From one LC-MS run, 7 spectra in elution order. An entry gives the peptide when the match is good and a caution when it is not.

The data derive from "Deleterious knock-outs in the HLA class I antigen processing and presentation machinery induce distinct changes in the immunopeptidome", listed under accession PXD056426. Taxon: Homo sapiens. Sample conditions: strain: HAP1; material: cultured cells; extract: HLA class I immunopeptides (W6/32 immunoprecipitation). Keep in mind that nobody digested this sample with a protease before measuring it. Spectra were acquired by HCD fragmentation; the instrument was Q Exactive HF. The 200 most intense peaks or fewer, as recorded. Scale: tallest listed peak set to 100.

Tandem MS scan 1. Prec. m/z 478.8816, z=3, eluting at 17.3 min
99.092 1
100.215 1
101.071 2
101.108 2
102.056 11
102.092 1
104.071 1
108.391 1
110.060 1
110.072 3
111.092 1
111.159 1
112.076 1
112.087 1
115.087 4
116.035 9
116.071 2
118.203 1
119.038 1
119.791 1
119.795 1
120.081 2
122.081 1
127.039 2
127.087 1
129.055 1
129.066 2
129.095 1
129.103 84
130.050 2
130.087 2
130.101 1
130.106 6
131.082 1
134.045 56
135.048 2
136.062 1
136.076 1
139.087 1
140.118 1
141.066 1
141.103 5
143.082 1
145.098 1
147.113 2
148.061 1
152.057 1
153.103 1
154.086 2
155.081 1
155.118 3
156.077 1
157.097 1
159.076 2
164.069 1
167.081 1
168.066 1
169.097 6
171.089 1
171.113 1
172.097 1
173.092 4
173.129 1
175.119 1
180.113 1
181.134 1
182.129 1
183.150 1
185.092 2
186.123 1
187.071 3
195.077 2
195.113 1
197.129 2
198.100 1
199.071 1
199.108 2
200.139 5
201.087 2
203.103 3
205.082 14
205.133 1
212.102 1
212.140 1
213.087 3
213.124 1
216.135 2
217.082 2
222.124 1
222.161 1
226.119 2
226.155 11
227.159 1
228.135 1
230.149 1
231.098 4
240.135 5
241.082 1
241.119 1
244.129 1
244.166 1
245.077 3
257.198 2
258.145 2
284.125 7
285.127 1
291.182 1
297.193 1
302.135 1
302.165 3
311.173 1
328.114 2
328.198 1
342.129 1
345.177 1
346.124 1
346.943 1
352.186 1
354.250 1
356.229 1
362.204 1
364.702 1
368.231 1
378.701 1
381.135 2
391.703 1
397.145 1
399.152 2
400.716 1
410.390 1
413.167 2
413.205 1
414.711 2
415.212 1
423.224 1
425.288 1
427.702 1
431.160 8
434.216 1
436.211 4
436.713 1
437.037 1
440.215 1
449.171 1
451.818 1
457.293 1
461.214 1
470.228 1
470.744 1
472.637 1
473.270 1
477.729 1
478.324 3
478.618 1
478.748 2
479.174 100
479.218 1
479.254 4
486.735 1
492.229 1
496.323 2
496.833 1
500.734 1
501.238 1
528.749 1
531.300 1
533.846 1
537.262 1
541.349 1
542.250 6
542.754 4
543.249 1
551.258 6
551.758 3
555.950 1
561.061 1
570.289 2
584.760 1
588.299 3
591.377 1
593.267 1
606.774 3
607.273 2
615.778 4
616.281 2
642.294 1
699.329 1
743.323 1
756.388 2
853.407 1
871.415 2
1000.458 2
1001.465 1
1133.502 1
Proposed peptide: unknown

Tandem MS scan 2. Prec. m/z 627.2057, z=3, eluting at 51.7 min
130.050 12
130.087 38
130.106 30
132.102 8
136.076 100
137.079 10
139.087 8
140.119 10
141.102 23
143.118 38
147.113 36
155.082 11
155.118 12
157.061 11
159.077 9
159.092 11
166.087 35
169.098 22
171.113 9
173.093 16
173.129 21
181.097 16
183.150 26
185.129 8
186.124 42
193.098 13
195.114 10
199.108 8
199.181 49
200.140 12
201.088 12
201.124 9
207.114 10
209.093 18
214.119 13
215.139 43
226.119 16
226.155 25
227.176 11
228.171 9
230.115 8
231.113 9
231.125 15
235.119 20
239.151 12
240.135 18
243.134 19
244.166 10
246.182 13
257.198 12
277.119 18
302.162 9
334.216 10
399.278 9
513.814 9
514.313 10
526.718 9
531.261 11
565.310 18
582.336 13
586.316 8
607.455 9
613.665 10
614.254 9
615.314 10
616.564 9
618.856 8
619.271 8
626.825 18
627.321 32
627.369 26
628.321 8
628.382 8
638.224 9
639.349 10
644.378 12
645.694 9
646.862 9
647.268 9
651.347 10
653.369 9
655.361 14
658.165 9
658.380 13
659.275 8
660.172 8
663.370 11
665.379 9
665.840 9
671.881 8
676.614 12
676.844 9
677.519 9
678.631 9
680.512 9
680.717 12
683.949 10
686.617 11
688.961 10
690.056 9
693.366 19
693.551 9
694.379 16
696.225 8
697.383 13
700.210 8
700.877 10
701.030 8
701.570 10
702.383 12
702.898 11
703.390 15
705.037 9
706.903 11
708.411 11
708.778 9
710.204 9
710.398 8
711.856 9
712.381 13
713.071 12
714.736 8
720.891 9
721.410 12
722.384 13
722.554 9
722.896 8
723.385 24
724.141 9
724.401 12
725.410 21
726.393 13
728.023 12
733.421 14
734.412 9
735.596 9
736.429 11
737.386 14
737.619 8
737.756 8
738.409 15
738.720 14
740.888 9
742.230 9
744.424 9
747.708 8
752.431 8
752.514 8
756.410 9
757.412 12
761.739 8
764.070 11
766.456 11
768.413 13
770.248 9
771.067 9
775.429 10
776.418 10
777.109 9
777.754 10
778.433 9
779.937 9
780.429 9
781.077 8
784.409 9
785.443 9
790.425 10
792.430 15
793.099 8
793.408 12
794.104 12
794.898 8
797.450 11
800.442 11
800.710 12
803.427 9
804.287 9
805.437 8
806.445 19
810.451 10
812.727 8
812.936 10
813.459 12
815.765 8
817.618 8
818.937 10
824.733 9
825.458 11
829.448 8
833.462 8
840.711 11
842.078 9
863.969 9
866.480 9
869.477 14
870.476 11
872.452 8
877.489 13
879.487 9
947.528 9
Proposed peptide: no confident match

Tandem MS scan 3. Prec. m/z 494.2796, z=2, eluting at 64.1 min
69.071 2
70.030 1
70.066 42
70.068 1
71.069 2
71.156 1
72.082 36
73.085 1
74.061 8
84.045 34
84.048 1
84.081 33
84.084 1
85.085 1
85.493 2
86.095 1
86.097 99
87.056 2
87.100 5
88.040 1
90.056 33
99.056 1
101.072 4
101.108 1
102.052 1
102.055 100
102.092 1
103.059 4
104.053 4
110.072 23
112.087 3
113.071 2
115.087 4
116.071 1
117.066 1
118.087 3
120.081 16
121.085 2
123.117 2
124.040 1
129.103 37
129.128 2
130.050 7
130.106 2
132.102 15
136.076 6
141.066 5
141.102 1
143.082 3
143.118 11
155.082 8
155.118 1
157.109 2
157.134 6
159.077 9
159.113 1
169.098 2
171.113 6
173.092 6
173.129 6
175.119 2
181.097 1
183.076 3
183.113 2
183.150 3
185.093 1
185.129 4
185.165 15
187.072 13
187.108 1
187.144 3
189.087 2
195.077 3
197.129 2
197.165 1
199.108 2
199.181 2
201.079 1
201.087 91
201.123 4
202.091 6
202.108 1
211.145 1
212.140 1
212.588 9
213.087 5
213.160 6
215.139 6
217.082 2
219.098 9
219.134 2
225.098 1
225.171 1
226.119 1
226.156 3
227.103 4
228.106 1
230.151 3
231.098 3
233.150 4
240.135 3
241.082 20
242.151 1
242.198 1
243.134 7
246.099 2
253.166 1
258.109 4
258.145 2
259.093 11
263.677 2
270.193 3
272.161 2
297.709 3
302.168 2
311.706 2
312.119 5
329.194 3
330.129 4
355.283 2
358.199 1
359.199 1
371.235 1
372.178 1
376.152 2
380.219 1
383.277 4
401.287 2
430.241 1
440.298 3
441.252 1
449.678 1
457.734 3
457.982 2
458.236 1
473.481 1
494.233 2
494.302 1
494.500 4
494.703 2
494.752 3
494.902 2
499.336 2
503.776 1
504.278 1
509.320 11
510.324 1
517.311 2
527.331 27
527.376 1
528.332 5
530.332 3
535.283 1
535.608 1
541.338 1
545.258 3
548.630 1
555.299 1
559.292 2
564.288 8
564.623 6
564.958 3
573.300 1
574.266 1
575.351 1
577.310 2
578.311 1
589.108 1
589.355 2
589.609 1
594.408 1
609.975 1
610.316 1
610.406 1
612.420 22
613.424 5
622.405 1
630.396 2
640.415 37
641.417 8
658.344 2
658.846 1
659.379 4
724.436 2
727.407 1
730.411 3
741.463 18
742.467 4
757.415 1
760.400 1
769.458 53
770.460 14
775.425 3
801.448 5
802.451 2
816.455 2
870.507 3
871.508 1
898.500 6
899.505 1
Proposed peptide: RLLGSLEEA
How sure: 98%
Next best: none close
Modified residues: none; Share of listed intensity explained: 50%; Protein: Rootletin (CROCC, Q5TZA2); Residues: 1365-1373
Ion assignments: {"84.05": "imm(E-H2O)", "86.10": "imm(L/I)", "87.10": "imm(L/I) M+1", "90.06": "y1", "102.06": "imm(E)", "103.06": "imm(E) M+1", "112.09": "imm(R-NH3)", "201.09": "y2-H2O", "202.09": "y2-H2O M+1", "212.14": "b4-NH3 2+", "219.10": "y2", "240.14": "int(LGS-H2O)", "242.20": "a2", "253.17": "b2-NH3", "258.15": "int(LGS)", "270.19": "b2", "311.71": "b6-H2O 2+", "330.13": "y3-H2O", "355.28": "a3", "372.18": "int(LEE)", "383.28": "b3", "440.30": "b4", "499.34": "a5", "509.32": "b5-H2O", "510.32": "b5-H2O M+1", "527.33": "b5", "528.33": "b5 M+1", "612.42": "a6", "613.42": "a6 M+1", "622.41": "b6-H2O", "640.42": "b6", "641.42": "b6 M+1", "741.46": "a7", "742.47": "a7 M+1", "769.46": "b7", "770.46": "b7 M+1", "870.51": "a8", "871.51": "a8 M+1", "898.50": "b8", "899.51": "b8 M+1"}

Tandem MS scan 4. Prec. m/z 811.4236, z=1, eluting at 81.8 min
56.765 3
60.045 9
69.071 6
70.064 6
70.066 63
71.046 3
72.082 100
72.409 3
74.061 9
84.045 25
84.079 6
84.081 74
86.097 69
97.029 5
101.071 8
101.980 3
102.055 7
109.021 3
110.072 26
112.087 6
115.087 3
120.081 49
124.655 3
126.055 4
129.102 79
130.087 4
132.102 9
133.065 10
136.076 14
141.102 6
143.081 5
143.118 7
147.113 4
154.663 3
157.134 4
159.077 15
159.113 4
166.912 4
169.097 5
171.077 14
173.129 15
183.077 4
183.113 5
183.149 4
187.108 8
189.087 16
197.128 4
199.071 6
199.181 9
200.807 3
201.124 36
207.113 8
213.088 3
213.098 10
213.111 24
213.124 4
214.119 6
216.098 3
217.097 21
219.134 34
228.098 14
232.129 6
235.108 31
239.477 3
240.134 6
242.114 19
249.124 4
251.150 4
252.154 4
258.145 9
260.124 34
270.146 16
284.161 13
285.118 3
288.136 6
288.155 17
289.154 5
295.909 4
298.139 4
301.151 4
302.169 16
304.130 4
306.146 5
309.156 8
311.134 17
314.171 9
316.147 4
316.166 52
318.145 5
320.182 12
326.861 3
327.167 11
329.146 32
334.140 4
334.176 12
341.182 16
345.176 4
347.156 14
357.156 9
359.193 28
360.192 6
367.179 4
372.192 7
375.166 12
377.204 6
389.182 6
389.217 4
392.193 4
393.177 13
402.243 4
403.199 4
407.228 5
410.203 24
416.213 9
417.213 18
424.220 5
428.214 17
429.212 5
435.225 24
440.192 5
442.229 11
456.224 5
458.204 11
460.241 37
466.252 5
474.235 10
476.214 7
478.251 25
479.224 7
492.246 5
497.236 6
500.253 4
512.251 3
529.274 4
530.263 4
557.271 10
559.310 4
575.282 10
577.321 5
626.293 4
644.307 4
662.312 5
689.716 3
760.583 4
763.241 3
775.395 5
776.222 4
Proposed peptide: FSVTGTSL
How sure: 95%
Next best: none close
Modified residues: none; Share of listed intensity explained: 40%; Protein: WD repeat-containing protein 75 (WDR75, Q8IWA0); Residues: 256-263
Ion assignments: {"60.05": "imm(S)", "72.08": "imm(V)", "74.06": "imm(T)", "86.10": "imm(L/I)", "120.08": "imm(F)", "132.10": "y1", "201.12": "y2-H2O", "207.11": "a2", "219.13": "y2", "235.11": "b2", "240.13": "int(VTG-H2O)", "242.11": "int(TGT-H2O)", "258.15": "int(VTG)", "260.12": "int(TGT)", "270.15": "int(SVT-H2O)", "288.16": "int(SVT)", "302.17": "y3-H2O", "320.18": "y3", "334.18": "b3", "345.18": "int(SVTG)", "347.16": "int(TGTS)", "359.19": "y4-H2O", "377.20": "y4", "407.23": "a4", "417.21": "b4-H2O", "435.23": "b4", "460.24": "y5-H2O", "474.24": "b5-H2O", "478.25": "y5", "492.25": "b5", "559.31": "y6-H2O", "575.28": "b6-H2O", "577.32": "y6", "662.31": "b7-H2O"}

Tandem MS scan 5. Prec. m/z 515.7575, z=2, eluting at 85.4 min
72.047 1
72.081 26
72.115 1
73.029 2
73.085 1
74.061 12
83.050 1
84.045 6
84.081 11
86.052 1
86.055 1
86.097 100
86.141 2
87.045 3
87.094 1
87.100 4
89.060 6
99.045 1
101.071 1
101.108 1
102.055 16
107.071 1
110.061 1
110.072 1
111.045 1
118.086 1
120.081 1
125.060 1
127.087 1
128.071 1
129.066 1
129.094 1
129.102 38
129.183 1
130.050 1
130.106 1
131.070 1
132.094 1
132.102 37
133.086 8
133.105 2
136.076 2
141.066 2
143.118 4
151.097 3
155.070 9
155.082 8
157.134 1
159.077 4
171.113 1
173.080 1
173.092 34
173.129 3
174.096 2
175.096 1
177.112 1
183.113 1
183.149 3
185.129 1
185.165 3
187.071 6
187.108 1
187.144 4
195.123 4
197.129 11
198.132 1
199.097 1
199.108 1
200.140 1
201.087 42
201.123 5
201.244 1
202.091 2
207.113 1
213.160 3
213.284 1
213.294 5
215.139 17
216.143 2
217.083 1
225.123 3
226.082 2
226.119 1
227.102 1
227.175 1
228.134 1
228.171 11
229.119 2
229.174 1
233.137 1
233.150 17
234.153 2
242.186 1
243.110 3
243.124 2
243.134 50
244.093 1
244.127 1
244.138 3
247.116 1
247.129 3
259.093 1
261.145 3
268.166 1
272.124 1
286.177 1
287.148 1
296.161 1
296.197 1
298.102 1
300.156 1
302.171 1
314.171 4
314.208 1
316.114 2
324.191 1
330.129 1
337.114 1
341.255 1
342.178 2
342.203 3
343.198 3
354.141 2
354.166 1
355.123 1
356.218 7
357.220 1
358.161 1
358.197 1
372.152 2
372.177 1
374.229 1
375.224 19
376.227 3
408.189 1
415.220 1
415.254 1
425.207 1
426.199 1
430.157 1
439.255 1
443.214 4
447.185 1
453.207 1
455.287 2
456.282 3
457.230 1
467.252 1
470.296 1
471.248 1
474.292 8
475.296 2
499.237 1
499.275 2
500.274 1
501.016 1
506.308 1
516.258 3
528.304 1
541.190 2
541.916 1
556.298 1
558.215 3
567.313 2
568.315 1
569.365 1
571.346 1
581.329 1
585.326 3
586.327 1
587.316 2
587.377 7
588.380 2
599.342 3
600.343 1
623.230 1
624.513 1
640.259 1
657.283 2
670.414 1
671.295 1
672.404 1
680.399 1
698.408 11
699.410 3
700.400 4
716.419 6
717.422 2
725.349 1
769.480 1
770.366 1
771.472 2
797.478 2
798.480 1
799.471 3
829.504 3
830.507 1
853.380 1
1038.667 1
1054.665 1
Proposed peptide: GEENQVLEL
How sure: 98%
Next best: none close
Modified residues: none; Share of listed intensity explained: 37%; Protein: Mediator of RNA polymerase II transcription subunit 4 (MED4, Q9NPJ6); Residues: 60-68
Ion assignments: {"72.08": "imm(V)", "73.09": "imm(V) M+1", "84.05": "imm(E-H2O)", "86.10": "imm(L/I)", "101.07": "imm(Q)", "102.06": "imm(E)", "132.10": "y1", "133.11": "y1 M+1", "159.08": "a2", "187.07": "b2", "243.13": "y2-H2O", "244.14": "y2-H2O M+1", "261.15": "y2", "298.10": "b3-H2O", "316.11": "b3", "324.19": "int(VLE-H2O)", "342.18": "int(NQV)", "342.20": "int(VLE)", "354.14": "int(ENQ-H2O)", "356.22": "y3-H2O", "357.22": "y3-H2O M+1", "372.15": "int(ENQ)", "374.23": "y3", "430.16": "b4", "455.29": "y4-H2O", "541.19": "b5-NH3", "558.22": "b5", "640.26": "b6-NH3", "657.28": "b6", "770.37": "b7"}

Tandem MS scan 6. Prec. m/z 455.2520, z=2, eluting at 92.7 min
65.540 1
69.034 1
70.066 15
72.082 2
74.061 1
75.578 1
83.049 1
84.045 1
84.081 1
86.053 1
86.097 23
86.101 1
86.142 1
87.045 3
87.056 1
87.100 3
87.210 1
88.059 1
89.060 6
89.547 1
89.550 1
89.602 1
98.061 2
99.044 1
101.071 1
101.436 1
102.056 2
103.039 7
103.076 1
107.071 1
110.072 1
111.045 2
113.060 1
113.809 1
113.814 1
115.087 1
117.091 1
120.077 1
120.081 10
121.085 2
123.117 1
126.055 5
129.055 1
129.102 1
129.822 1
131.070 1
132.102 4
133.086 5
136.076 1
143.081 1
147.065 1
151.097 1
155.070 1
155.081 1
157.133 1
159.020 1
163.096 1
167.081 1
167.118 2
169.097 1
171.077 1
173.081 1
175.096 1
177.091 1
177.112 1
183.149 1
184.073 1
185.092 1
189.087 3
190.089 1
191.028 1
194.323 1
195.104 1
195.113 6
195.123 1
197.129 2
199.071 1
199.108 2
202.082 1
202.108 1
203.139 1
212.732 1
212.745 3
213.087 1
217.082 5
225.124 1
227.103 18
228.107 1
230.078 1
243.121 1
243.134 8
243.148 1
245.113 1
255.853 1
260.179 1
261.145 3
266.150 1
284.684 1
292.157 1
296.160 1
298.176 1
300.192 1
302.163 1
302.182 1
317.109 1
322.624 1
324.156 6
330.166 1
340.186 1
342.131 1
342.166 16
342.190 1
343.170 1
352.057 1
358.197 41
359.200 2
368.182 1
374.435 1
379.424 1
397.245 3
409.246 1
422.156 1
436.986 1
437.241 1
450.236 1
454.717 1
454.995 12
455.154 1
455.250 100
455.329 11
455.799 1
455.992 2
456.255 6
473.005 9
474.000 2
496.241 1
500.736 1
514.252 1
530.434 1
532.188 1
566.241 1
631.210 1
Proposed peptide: no peptide assigned

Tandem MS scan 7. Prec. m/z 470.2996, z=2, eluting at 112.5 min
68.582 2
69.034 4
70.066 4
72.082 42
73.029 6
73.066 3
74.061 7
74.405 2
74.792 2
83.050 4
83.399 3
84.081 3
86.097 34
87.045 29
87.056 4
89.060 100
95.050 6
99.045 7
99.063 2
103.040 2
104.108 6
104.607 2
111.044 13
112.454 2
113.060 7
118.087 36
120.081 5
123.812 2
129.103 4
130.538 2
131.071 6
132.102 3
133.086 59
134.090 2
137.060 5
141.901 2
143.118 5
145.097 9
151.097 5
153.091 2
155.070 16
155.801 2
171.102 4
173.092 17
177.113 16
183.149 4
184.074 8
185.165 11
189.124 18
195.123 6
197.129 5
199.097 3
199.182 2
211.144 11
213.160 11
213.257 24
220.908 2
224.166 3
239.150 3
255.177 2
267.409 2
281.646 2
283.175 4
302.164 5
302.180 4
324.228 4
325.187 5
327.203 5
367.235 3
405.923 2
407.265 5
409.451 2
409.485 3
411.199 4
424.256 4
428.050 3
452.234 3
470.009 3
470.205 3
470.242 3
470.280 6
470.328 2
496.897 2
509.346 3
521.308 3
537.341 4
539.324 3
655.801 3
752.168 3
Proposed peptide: VLNPLITAV
How sure: 80%
Next best: none close
Ion assignments: {"70.07": "imm(P)", "72.08": "imm(V)", "74.06": "imm(T)", "86.10": "imm(L/I)", "87.06": "imm(N)", "118.09": "y1", "185.17": "a2", "189.12": "y2", "213.16": "b2", "324.23": "int(PLI)", "325.19": "int(LNP)", "327.20": "b3", "424.26": "b4", "509.35": "a5", "537.34": "b5"}